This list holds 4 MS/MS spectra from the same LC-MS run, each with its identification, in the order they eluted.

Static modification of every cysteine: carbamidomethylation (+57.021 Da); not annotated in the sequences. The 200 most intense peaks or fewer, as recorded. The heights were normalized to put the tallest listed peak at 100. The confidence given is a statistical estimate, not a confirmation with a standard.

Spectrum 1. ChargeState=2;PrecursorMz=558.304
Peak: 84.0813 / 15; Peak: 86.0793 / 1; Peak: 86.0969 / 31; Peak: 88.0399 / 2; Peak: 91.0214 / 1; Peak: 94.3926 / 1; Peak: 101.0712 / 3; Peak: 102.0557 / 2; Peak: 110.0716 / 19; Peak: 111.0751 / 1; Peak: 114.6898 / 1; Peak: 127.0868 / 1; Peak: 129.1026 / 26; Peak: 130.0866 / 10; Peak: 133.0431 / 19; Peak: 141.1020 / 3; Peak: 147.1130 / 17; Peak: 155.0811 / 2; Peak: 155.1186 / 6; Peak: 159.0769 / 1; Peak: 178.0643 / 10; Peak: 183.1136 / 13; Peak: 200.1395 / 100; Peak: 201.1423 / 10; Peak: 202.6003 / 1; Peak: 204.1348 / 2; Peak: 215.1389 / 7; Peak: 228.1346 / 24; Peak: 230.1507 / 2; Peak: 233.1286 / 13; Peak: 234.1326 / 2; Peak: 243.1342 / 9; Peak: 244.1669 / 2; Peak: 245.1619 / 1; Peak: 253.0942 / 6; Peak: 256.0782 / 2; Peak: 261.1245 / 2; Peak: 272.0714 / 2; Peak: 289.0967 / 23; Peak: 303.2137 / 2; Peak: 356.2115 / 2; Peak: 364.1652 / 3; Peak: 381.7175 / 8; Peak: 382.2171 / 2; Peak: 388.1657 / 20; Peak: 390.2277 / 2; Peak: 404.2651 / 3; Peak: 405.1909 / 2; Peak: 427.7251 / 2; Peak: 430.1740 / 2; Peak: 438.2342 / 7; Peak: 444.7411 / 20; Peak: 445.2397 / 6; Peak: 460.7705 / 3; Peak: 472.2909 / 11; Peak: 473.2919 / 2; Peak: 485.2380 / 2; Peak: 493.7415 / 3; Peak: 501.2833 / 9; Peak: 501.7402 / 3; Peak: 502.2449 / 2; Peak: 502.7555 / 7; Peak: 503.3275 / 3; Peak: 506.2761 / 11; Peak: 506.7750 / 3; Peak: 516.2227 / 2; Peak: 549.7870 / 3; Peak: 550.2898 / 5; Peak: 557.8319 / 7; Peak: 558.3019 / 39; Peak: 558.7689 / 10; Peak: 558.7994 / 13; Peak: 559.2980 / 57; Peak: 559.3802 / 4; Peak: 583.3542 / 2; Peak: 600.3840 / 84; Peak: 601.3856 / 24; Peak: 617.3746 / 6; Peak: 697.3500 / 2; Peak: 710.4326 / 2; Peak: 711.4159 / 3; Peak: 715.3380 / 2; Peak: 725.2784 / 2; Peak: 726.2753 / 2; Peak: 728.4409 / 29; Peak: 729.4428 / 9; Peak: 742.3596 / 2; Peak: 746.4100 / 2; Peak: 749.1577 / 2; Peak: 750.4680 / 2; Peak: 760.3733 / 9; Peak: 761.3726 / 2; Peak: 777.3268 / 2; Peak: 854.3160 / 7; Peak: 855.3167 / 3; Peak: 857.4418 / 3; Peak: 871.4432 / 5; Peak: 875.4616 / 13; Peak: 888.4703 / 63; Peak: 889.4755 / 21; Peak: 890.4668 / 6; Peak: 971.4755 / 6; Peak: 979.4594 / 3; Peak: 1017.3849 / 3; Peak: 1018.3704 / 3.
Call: NICQPVTRK - 99%
Annotation: immonium K-NH3 at 84.08 | immonium L/I at 86.10 | immonium Q at 101.07 | y(1)-H2O at 129.10 | y(1)-NH3 at 130.09 | immonium C(cam) at 133.04 | y(1) at 147.11 | a(2) at 200.14 | a(2) M+1 at 201.14 | b(2) at 228.13 | internal CQ at 289.10 | y(2) at 303.21 | y(6)-NH3 2+ at 356.21 | b(3) at 388.17 | y(3) at 404.27 | y(7) 2+ at 444.74 | y(7) 2+ M+1 at 445.24 | y(8) 2+ at 501.28 | y(4) at 503.33 | b(4) at 516.22 | p-NH3 2+ at 549.79 | p 2+ at 558.30 | p 2+ M+1 at 558.80 | y(5)-NH3 at 583.35 | y(5) at 600.38 | y(5) M+1 at 601.39 | y(6)-H2O at 710.43 | y(6)-NH3 at 711.42 | y(6) at 728.44 | y(6) M+1 at 729.44 | y(7)-NH3 at 871.44 | y(7) at 888.47 | y(7) M+1 at 889.48

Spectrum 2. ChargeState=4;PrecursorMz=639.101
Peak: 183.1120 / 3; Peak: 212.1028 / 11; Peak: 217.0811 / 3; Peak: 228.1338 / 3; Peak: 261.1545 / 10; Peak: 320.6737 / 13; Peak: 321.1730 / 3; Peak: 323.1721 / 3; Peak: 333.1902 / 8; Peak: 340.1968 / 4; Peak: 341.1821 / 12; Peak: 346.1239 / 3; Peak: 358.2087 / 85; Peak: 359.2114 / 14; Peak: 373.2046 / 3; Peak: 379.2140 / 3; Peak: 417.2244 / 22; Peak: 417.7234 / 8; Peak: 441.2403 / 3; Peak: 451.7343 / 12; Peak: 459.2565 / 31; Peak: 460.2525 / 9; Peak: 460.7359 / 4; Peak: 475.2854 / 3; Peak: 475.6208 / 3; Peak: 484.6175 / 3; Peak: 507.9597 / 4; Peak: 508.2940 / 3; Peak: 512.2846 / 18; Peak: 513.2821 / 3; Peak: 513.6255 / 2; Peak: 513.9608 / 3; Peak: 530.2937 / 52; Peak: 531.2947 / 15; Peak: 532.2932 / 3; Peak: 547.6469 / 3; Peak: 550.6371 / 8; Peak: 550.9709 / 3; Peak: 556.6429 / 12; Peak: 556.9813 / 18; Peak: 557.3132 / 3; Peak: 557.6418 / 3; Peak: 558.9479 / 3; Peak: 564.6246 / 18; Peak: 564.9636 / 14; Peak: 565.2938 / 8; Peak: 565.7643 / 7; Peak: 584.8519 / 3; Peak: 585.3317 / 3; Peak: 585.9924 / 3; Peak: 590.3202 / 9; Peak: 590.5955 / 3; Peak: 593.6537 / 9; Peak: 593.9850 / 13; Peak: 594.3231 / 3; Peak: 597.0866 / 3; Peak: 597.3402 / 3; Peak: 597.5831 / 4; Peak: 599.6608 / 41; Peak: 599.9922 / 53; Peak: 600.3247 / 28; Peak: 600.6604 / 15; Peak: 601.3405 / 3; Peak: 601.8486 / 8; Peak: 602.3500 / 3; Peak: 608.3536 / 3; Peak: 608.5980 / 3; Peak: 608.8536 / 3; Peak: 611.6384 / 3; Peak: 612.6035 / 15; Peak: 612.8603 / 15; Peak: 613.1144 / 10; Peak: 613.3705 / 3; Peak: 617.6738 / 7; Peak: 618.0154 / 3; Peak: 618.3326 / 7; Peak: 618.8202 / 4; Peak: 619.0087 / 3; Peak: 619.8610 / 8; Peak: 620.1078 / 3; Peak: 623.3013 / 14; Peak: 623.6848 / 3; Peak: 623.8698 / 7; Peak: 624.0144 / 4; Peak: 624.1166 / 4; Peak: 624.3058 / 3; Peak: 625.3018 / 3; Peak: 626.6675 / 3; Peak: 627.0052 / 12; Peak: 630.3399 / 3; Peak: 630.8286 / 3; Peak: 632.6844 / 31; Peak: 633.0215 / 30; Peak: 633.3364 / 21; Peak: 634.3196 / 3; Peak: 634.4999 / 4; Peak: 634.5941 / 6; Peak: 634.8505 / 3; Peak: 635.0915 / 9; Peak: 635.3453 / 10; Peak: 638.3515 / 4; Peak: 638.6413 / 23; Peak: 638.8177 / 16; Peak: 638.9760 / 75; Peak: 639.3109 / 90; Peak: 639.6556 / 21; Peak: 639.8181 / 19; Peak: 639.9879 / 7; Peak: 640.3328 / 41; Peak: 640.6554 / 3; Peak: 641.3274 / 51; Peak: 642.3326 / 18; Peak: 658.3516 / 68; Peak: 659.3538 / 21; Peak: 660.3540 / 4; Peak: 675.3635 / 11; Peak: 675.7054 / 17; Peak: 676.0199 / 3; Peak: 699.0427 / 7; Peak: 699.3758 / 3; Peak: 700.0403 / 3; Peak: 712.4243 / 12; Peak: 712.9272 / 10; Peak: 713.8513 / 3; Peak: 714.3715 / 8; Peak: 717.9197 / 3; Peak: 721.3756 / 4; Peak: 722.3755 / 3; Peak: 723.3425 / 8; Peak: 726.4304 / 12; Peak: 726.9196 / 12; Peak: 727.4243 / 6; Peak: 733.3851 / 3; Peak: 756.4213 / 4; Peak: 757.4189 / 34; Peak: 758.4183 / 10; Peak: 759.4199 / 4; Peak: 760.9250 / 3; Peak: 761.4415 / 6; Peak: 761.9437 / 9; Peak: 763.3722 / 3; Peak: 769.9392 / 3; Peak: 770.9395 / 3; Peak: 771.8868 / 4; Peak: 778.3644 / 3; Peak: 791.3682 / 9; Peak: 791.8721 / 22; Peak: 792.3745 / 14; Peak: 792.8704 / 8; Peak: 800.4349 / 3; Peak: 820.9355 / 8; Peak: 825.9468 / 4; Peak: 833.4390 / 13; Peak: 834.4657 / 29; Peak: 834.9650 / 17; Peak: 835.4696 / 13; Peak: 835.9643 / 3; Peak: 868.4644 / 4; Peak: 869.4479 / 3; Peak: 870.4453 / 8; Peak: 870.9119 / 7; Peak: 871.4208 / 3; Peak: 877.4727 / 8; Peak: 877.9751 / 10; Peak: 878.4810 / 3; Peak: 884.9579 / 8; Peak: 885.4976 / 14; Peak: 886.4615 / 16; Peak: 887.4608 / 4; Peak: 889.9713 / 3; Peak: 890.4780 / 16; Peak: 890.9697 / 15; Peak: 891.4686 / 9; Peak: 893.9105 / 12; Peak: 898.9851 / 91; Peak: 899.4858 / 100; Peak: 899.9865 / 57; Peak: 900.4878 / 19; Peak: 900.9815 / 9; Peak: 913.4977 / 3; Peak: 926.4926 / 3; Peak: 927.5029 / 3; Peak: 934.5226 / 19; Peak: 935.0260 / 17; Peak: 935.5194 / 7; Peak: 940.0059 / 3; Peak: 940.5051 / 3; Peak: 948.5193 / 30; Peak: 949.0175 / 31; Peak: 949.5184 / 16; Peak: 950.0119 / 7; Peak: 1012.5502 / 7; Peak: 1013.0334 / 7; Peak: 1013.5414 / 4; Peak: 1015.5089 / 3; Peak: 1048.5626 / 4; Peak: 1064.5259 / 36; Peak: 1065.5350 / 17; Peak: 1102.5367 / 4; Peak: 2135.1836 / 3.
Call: [+43.0058]-IQSRKVERKPSVSEEVQATPNK - 99%
Annotation: internal PN at 212.10 | internal SE at 217.08 | internal VQ at 228.13 | y(2) at 261.15 | y(6)-H2O 2+ at 320.67 | y(6)-H2O 2+ M+1 at 321.17 | y(3)-H2O at 340.20 | y(3)-NH3 at 341.18 | internal SEE at 346.12 | y(3) at 358.21 | y(3) M+1 at 359.21 | y(7) 2+ at 379.21 | y(4)-H2O at 441.24 | y(4) at 459.26 | b(12) 3+ at 484.62 | y(5)-H2O at 512.28 | b(13) 3+ at 513.63 | b(13) 3+ M+1 at 513.96 | y(5) at 530.29 | y(5) M+1 at 531.29 | y(5) M+2 at 532.29 | b(14) 3+ at 556.64 | b(14) 3+ M+1 at 556.98 | b(14) 3+ M+2 at 557.31 | b(9) 2+ at 584.85 | b(15) 3+ at 599.66 | b(15) 3+ M+1 at 599.99 | b(15) 3+ M+2 at 600.32 | b(15) 3+ M+3 at 600.66 | b(16) 3+ at 632.68 | b(16) 3+ M+1 at 633.02 | y(17) 3+ at 633.34 | p-H2O 4+ at 634.59 | p-NH3 4+ at 634.85 | y(6)-NH3 at 641.33 | y(6)-NH3 M+1 at 642.33 | y(6) at 658.35 | y(6) M+1 at 659.35 | y(6) M+2 at 660.35 | b(17) 3+ at 675.36 | b(18) 3+ at 699.04 | b(18) 3+ M+1 at 699.38 | b(12)-NH3 2+ at 717.92 | b(12) 2+ at 726.43 | y(7) at 757.42 | y(7) M+1 at 758.42 | y(7) M+2 at 759.42 | b(13)-H2O 2+ at 760.93 | b(13)-NH3 2+ at 761.44 | b(13)-NH3 2+ M+1 at 761.94 | b(13) 2+ at 769.94 | b(14)-NH3 2+ at 825.95 | b(14) 2+ at 834.47 | b(14) 2+ M+1 at 834.97 | b(14) 2+ M+2 at 835.47 | b(14) 2+ M+3 at 835.96 | y(8)-H2O at 868.46 | y(8)-NH3 at 869.45 | y(8) at 886.46 | y(8) M+1 at 887.46 | b(15)-H2O 2+ at 889.97 | b(15)-NH3 2+ at 890.48 | b(15) 2+ at 898.99 | b(15) 2+ M+1 at 899.49 | b(15) 2+ M+2 at 899.99 | b(15) 2+ M+3 at 900.49 | b(16)-NH3 2+ at 940.01 | b(16)-NH3 2+ M+1 at 940.51 | b(16) 2+ at 948.52 | b(16) 2+ M+1 at 949.02 | b(16) 2+ M+2 at 949.52 | b(16) 2+ M+3 at 950.01 | b(17) 2+ at 1012.55 | y(9) at 1015.51 | y(10) at 1102.54

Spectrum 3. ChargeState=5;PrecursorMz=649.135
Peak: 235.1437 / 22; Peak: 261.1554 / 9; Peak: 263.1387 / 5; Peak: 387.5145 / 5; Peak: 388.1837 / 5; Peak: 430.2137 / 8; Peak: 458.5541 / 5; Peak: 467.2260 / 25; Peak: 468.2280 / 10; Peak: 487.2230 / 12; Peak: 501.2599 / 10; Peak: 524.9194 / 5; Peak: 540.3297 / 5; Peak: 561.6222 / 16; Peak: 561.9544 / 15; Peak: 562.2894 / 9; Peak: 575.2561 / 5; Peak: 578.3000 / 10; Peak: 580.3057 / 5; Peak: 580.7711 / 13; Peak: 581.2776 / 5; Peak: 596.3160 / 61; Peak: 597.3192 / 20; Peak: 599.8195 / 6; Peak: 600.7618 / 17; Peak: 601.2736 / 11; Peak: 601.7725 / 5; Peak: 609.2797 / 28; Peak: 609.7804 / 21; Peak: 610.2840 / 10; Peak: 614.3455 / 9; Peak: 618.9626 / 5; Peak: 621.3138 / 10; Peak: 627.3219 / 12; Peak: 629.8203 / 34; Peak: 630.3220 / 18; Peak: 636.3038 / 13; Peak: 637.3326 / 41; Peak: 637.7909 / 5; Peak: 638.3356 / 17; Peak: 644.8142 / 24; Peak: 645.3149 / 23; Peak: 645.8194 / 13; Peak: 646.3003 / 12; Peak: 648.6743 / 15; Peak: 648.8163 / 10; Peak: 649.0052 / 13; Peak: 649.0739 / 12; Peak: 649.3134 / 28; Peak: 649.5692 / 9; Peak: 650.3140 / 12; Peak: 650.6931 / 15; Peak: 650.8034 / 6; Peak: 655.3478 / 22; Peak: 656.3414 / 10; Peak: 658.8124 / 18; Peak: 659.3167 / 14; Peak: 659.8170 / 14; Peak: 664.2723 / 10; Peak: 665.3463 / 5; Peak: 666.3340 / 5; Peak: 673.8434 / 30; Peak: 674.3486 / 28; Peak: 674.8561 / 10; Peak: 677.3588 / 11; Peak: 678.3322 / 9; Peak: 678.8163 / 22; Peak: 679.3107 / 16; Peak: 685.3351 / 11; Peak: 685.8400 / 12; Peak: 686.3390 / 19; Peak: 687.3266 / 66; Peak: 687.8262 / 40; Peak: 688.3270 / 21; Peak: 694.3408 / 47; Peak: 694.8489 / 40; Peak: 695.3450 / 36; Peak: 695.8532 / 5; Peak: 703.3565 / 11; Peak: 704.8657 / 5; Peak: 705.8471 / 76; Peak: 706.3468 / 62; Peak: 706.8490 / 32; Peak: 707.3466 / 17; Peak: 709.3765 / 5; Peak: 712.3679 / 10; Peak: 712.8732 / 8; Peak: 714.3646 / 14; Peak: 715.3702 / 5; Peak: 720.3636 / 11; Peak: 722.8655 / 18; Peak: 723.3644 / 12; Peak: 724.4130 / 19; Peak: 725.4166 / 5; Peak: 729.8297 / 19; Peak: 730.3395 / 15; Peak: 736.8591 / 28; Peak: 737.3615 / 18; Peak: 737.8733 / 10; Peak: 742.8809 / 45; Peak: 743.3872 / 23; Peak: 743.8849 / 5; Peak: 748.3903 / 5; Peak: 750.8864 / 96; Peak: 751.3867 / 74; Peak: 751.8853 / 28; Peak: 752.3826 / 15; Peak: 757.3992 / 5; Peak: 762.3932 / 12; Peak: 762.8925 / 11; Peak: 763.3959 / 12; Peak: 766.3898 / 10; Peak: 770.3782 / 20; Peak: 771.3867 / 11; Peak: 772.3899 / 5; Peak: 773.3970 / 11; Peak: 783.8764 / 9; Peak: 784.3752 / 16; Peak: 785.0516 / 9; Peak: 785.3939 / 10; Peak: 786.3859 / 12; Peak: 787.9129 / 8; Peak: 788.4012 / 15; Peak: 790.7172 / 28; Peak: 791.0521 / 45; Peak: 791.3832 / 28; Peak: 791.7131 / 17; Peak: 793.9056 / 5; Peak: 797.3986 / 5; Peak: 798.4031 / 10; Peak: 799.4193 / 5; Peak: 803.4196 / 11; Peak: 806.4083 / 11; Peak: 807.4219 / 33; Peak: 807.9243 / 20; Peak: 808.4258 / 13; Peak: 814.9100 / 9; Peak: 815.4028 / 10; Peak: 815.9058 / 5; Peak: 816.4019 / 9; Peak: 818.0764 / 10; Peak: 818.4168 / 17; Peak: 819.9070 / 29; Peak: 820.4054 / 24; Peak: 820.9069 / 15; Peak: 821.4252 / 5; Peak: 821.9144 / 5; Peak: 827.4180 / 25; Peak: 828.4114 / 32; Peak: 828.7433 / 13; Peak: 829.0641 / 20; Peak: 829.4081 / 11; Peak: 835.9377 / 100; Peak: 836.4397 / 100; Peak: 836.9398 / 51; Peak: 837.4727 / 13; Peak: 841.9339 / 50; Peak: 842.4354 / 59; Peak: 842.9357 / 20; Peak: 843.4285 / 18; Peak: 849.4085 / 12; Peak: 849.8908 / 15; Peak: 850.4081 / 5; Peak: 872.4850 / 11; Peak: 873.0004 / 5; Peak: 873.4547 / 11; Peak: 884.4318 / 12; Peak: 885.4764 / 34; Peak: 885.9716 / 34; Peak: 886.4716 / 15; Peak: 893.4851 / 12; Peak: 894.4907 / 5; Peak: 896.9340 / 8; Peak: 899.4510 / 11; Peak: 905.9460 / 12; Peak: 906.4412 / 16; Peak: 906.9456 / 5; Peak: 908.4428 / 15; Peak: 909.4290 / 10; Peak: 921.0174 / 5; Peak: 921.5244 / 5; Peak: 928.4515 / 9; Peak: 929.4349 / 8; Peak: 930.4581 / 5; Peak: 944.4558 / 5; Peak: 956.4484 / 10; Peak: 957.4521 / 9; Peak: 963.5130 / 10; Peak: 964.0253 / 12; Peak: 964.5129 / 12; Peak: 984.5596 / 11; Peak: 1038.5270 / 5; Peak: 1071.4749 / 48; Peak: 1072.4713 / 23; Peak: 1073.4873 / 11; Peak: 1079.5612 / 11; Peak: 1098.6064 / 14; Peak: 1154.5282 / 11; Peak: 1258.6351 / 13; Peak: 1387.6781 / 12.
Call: VGCQLRANNM[+15.9949]GVGVVGIIECNFLKPTHNK - 99%
Annotation: y(2) at 261.16 | y(5)-H2O at 578.30 | b(10) 2+ at 580.77 | b(10) 2+ M+1 at 581.28 | y(5) at 596.32 | y(5) M+1 at 597.32 | b(11)-NH3 2+ at 600.76 | b(11) 2+ at 609.28 | b(11) 2+ M+1 at 609.78 | b(11) 2+ M+2 at 610.28 | y(10)-NH3 2+ at 621.31 | y(10) 2+ at 629.82 | y(10) 2+ M+1 at 630.32 | b(12) 2+ at 658.81 | b(12) 2+ M+1 at 659.32 | b(12) 2+ M+2 at 659.82 | b(13)-NH3 2+ at 678.82 | y(11)-H2O 2+ at 685.34 | y(11)-H2O 2+ M+1 at 685.84 | y(11)-H2O 2+ M+2 at 686.34 | b(13) 2+ at 687.33 | b(13) 2+ M+1 at 687.83 | b(13) 2+ M+2 at 688.33 | y(11) 2+ at 694.34 | y(11) 2+ M+1 at 694.85 | y(11) 2+ M+2 at 695.35 | y(11) 2+ M+3 at 695.85 | b(6) at 714.36 | b(6) M+1 at 715.37 | y(6) at 724.41 | y(6) M+1 at 725.42 | b(14) 2+ at 736.86 | b(14) 2+ M+1 at 737.36 | y(12) 2+ at 750.89 | y(12) 2+ M+1 at 751.39 | y(12) 2+ M+2 at 751.89 | y(12) 2+ M+3 at 752.38 | b(15) 2+ at 786.39 | y(13) 2+ at 807.42 | y(13) 2+ M+1 at 807.92 | y(13) 2+ M+2 at 808.43 | b(16) 2+ at 814.91 | y(14)-NH3 2+ at 827.42 | y(14) 2+ at 835.94 | y(14) 2+ M+1 at 836.44 | y(14) 2+ M+2 at 836.94 | y(15) 2+ at 885.48 | y(15) 2+ M+1 at 885.97 | y(15) 2+ M+2 at 886.47 | b(8) at 899.45 | y(17) 2+ at 963.51 | y(8) at 984.56 | y(9) at 1098.61 | y(10) at 1258.64 | y(11) at 1387.68

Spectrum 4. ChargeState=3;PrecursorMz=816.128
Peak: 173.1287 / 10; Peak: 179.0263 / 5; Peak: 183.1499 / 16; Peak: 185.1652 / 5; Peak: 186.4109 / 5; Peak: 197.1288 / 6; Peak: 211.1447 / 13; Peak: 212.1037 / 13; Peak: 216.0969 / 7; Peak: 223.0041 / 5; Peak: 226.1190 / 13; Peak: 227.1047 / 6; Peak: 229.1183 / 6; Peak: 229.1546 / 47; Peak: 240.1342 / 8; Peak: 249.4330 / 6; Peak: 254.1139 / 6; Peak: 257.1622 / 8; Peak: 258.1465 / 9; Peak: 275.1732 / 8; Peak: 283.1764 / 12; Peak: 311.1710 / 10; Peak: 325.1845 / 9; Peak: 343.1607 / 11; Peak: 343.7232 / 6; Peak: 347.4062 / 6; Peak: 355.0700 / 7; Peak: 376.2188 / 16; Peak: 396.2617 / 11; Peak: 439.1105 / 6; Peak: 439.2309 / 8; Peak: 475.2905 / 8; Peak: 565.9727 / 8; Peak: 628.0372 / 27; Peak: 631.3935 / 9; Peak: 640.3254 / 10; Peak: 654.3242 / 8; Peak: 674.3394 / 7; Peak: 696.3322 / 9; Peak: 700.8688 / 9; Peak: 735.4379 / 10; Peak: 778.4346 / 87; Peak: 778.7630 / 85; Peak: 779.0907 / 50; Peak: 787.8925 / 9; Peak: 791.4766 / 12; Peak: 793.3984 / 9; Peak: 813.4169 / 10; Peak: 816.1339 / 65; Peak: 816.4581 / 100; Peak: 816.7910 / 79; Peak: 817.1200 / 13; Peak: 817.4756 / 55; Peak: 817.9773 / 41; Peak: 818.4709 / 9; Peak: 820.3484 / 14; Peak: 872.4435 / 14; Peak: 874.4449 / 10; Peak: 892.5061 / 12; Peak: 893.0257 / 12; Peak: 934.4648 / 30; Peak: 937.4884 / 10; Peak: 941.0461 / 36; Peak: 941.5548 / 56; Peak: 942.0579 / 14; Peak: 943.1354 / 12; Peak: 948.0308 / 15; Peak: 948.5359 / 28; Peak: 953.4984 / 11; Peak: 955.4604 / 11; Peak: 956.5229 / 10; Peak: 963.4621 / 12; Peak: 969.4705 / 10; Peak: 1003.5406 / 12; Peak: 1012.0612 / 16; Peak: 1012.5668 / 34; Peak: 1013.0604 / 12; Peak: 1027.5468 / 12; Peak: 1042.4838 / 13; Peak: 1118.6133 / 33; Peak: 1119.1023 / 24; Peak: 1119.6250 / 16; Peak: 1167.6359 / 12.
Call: LPGGVQNFPQFSALRFLVVTQK - 90%
Annotation: a(2) at 183.15 | b(2) at 211.14 | y(2)-H2O at 257.16 | y(2)-NH3 at 258.15 | y(2) at 275.17 | b(4) at 325.18 | y(3) at 376.22 | y(4) at 475.29 | y(11) 2+ at 631.39 | y(21) 3+ at 778.43 | y(21) 3+ M+1 at 778.76 | y(21) 3+ M+2 at 779.09 | b(8) at 813.42 | y(16) 2+ at 948.03 | y(16) 2+ M+1 at 948.54 | y(17)-NH3 2+ at 1003.54 | y(17) 2+ at 1012.06 | y(17) 2+ M+1 at 1012.57 | y(17) 2+ M+2 at 1013.06 | b(19)-NH3 2+ at 1027.55 | y(20) 2+ at 1118.61

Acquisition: Sample source (organism): Homo sapiens. Sample conditions: strain: U2OS; treatment: untreated; time: 0 h; extract: His10-SUMO-2 conjugate purification (denaturing). Digestion protease: trypsin. Frag. method: HCD.